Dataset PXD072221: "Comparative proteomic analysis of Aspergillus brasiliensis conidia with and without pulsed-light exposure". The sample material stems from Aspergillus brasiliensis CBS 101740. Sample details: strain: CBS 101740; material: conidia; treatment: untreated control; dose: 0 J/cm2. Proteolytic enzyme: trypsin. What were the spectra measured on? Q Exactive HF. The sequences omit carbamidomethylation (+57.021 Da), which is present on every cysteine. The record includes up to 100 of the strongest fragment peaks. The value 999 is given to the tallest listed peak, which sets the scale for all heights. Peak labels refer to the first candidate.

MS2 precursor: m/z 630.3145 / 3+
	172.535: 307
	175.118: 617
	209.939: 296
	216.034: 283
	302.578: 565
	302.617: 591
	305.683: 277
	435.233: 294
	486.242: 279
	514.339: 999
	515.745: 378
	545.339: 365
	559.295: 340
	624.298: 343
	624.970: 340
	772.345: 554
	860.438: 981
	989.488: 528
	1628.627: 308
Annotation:
y1	175.118
y9-H2O(2+)	486.242
y5	545.339
y10(2+)	559.295
b8	772.345
y8	860.438
y9	989.488
Interpretation: DGGDKEAVKEGEEASIVR
Est. probability: 0.90
Runners-up: n/a
Chemical formula: C77H129N23O32
Precursor mass error: +2.3 ppm
Explained intensity: 42%
Cleavages seen: 5 of 17
From protein: Nicotinate-nucleotide pyrophosphorylase [carboxylating] (ASPBRDRAFT_114727, A0A1L9V376)
Position in protein: 187-204
Precursor neutral mass: 1887.922 Da
Residues whose order the peaks leave open: D1-V8, G11-E13, A14-V17